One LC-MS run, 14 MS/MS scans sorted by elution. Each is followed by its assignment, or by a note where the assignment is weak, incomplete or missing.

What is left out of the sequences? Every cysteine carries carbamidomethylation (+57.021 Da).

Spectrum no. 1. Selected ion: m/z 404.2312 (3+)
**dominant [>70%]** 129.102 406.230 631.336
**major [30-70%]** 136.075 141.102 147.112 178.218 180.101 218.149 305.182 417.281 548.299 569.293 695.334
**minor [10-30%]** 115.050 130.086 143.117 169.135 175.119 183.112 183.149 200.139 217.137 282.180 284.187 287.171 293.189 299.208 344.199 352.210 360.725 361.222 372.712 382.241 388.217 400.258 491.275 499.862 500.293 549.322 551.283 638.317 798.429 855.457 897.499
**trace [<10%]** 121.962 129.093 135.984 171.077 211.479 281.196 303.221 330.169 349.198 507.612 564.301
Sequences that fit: unknown

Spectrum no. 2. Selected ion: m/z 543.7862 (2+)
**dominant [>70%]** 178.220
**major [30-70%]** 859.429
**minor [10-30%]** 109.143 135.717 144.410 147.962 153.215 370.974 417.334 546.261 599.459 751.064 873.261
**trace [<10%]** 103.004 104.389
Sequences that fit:
1) INAK[GG]ANEGR, probability 75%
Annotation: 546.261 -> y5, 859.429 -> y7 +AK[GG]

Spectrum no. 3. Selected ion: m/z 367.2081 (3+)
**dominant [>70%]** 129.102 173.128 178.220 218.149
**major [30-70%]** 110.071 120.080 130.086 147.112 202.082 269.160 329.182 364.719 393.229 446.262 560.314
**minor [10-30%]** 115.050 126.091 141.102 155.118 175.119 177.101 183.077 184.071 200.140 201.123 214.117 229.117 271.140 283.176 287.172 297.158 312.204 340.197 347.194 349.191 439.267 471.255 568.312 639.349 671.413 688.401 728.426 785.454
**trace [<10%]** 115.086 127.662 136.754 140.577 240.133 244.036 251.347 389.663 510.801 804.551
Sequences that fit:
1) GGSLPK[GG]VEAK, probability 99%
Modified residues: a diglycine remnant of ubiquitin on K6
Formula: C47H82N14O16
Precursor error: -0.8 ppm
Explained intensity: 50%
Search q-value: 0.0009
Source protein: Nucleophosmin (NPM1, P06748)
Annotation: 147.112 -> y1 +K, 218.149 -> y2 +A, 347.194 -> y3 +E, 446.262 -> y4 +V, 688.401 -> y5 +K[GG], 785.454 -> y6 +P, 393.229 -> y6++, 115.050 -> b2 +GG, 202.082 -> b3 +S, 129.102 -> y1-H2O, 130.086 -> y1-NH3, 200.140 -> y2-H2O, 201.123 -> y2-NH3, 329.182 -> y3-H2O, 184.071 -> b3-H2O, 297.158 -> b4-H2O, 439.267 -> int. PK[GG]V, 471.255 -> int. K[GG]VE, 568.312 -> int. PK[GG]VE, 639.349 -> int. PK[GG]VEA

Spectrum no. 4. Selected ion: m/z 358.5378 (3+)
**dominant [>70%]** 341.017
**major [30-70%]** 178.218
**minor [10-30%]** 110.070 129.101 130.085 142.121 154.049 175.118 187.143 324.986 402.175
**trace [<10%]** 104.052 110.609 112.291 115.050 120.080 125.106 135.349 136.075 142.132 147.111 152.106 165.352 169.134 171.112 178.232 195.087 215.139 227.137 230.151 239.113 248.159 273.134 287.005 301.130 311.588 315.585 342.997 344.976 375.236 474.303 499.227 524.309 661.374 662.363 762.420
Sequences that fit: unidentified

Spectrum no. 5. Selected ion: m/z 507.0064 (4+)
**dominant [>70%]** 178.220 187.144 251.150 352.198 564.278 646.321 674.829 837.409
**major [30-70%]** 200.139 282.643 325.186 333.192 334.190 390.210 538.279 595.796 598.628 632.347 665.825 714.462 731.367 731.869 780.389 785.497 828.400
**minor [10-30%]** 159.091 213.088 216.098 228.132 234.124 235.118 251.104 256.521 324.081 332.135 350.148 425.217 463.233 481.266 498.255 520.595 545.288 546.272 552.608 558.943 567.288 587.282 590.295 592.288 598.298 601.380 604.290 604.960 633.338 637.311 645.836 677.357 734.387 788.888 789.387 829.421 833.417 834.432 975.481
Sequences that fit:
1) TLHPDLGTDK[GG]DKEQWK, probability 98%
Modified residues: a diglycine remnant of ubiquitin on K10
Formula: C88H137N25O30
Precursor error: +0.1 ppm
Explained intensity: 61%
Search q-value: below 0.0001
Source protein: L-lactate dehydrogenase A chain (LDHA, P00338)
Annotation: 333.192 -> y2 +WK, 590.295 -> y4 +EQ, 833.417 -> y6 +DK, 538.279 -> y7++ +K[GG], 595.796 -> y8++ +D, 646.321 -> y9++ +T, 674.829 -> y10++ +G, 731.367 -> y11++ +L, 788.888 -> y12++ +D, 837.409 -> y13++ +P, 604.290 -> y14+++ +H, 352.198 -> b3 +TLH, 564.278 -> b5 +PD, 282.643 -> b5++, 677.357 -> b6 +L, 734.387 -> b7 +G, 587.282 -> y8-NH3++, 637.311 -> y9-H2O++, 665.825 -> y10-H2O++, 828.400 -> y13-H2O++, 334.190 -> b3-H2O, 546.272 -> b5-H2O, 187.144 -> a2, 213.088 -> int. PD, 235.118 -> int. HP, 251.150 -> int. LH, 350.148 -> int. HPD, 463.233 -> int. LHPD, 159.091 -> immonium W, 731.869 -> y11++ 13C, 789.387 -> y12++ 13C

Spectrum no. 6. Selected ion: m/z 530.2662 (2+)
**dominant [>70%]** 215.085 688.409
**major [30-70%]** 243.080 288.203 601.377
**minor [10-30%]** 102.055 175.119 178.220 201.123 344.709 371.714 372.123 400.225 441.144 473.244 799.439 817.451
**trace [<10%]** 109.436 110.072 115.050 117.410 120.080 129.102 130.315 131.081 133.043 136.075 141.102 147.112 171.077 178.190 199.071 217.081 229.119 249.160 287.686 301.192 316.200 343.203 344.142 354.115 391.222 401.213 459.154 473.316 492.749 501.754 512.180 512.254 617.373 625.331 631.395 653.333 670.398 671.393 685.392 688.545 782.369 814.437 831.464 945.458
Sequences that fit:
1) [Gln->pyro-Glu]-QMEGSRLQK, probability 45%
Annotation: 147.112 -> y1 +K, 631.395 -> y5, 316.200 -> y5++, 688.409 -> y6 +G, 344.709 -> y6++, 817.451 -> y7 +E, 243.080 -> b2 +[Gln->pyro-Glu]-QM, 372.123 -> b3 +E, 129.102 -> y1-H2O, 670.398 -> y6-H2O, 799.439 -> y7-H2O, 400.225 -> y7-H2O++, 354.115 -> b3-H2O, 215.085 -> a2, 102.055 -> immonium E

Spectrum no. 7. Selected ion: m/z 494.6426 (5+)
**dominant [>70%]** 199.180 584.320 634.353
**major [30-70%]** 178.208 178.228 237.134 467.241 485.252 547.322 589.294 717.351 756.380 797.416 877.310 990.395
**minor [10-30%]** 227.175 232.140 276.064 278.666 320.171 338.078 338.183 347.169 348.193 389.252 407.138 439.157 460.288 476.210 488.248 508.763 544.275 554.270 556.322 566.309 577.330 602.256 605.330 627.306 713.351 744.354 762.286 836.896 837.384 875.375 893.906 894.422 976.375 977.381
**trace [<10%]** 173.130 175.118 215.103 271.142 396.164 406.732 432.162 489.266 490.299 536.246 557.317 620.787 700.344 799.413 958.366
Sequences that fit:
1) VHTFVVDCSNREDIYSSAK[GG]K, probability 98%
Modified residues: a diglycine remnant of ubiquitin on K19
Formula: C105H165N31O36S
Precursor error: +0.5 ppm
Explained intensity: 41%
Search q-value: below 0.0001
Source protein: Estradiol 17-beta-dehydrogenase 11 (HSD17B11, Q8NBQ5)
Annotation: 389.252 -> y2 +K[GG]K, 460.288 -> y3 +A, 547.322 -> y4 +S, 634.353 -> y5 +S, 797.416 -> y6 +Y, 756.380 -> y12++, 893.906 -> y14++ +DC, 237.134 -> b2 +VH, 338.183 -> b3 +T, 485.252 -> b4 +F, 584.320 -> b5 +V, 836.896 -> b14++, 320.171 -> b3-H2O, 467.241 -> b4-H2O, 566.309 -> b5-H2O, 556.322 -> a5, 348.193 -> int. TFV, 488.248 -> int. SSAK[GG]

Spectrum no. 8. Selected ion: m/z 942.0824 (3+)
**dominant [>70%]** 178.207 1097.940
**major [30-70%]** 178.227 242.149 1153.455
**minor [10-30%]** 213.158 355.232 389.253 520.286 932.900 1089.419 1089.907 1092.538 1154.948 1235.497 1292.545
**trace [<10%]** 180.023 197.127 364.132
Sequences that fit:
1) AAVLFQPCGHMCACENCANLMK[GG]K, probability 90%
Modified residues: a diglycine remnant of ubiquitin on K22
Formula: C115H186N36O35S6
Precursor error: +1.7 ppm
Explained intensity: 57%
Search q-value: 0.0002
Source protein: E3 ubiquitin-protein ligase MIB1 (MIB1, Q86YT6)
Annotation: 389.253 -> y2 +K[GG]K, 520.286 -> y3 +M, 1092.538 -> y8, 1097.940 -> y17++, 1235.497 -> y19++ +FQ, 242.149 -> b3 +AAV, 355.232 -> b4 +L, 1089.419 -> y17-NH3++, 1153.455 -> y18-NH3++, 213.158 -> int. VL

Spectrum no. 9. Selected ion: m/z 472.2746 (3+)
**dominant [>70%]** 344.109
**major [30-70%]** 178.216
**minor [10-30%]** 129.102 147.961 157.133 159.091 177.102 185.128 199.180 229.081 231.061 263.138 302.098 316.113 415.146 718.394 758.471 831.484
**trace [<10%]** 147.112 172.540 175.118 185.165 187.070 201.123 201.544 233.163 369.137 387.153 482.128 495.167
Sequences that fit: no reliable match

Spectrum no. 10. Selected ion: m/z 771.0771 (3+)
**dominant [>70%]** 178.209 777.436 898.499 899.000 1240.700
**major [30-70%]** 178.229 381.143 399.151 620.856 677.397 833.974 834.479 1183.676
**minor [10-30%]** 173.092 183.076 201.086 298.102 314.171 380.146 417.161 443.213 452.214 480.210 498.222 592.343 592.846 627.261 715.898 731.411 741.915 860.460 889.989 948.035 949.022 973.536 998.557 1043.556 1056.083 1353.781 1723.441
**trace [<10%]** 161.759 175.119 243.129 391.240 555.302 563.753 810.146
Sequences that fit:
1) EADTVELAELGPLLEEK[GG]GKR, probability 60%
2) EADTVELAELGPLLEEKGK[GG]R, probability 40%
These differ only in where the modification sits.
Source protein: Adiponectin receptor protein 1 (ADIPOR1, Q96A54)
Annotation, assuming the first: 175.119 -> y1 +R, 731.411 -> y5, 860.460 -> y6 +E, 973.536 -> y7 +L, 1183.676 -> y9 +PL, 592.343 -> y9++, 1240.700 -> y10 +G, 620.856 -> y10++, 1353.781 -> y11 +L, 677.397 -> y11++, 741.915 -> y12++ +E, 777.436 -> y13++ +A, 833.974 -> y14++ +L, 898.499 -> y15++ +E, 948.035 -> y16++ +V, 998.557 -> y17++ +T, 1056.083 -> y18++ +D, 201.086 -> b2 +EA, 417.161 -> b4 +DT, 889.989 -> y15-NH3++, 183.076 -> b2-H2O, 298.102 -> b3-H2O, 399.151 -> b4-H2O, 498.222 -> b5-H2O, 627.261 -> b6-H2O, 173.092 -> a2, 314.171 -> int. ELA, 443.213 -> int. ELAE, 834.479 -> y14++ 13C, 899.000 -> y15++ 13C

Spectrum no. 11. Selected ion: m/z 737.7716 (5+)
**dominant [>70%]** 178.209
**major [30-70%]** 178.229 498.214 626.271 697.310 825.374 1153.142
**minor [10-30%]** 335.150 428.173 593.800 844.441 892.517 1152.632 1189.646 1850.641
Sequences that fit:
1) KTSEVDLAK[GG]PLVKFIQQTYPSGGEEQAQYCR, probability 55%
2) KTSEVDLAKPLVK[GG]FIQQTYPSGGEEQAQYCR, probability 35%
These differ only in where the modification sits.
Source protein: Programmed cell death 6-interacting protein (PDCD6IP, Q8WUM4)
Annotation, assuming the first: 335.150 -> y2 +CR, 498.214 -> y3 +Y, 626.271 -> y4 +Q, 697.310 -> y5 +A, 825.374 -> y6 +Q, 844.441 -> b8, 892.517 -> b15++, 1152.632 -> b19++, 1153.142 -> b19++ 13C

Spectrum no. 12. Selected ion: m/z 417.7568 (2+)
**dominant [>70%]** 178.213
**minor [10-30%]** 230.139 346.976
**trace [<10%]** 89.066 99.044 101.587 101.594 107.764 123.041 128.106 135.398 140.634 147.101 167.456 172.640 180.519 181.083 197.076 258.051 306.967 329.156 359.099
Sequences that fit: no reliable match

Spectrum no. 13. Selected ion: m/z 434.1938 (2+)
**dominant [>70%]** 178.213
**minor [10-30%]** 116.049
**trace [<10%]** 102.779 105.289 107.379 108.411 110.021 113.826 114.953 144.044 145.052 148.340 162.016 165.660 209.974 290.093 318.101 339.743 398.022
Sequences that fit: unassigned

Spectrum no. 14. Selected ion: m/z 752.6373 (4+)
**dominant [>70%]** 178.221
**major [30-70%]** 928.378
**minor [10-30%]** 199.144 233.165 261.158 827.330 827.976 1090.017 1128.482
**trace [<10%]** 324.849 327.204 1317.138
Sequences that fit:
1) VVQMLGSLGGQINK[GG]NLLTVTSSDEMMK, probability 60%
Annotation: 827.330 -> y7, 928.378 -> y8 +T, 1128.482 -> y10 +TV, 199.144 -> b2 +VV, 327.204 -> b3 +Q

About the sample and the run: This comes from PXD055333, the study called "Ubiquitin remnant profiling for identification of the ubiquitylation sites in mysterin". The sample was prepared from Homo sapiens. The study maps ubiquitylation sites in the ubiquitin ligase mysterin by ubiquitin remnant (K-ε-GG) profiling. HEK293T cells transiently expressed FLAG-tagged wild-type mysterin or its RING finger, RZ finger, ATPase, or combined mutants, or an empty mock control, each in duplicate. Conditions of this sample: strain: HEK293T; material: cells; genotype: mysterin ATPase mutant (K2426A/K2775A) overexpression; extract: K-ε-GG ubiquitin remnant peptide enrichment. The protease used was trypsin. Spectra were acquired by HCD fragmentation; the instrument was Orbitrap Fusion Lumos.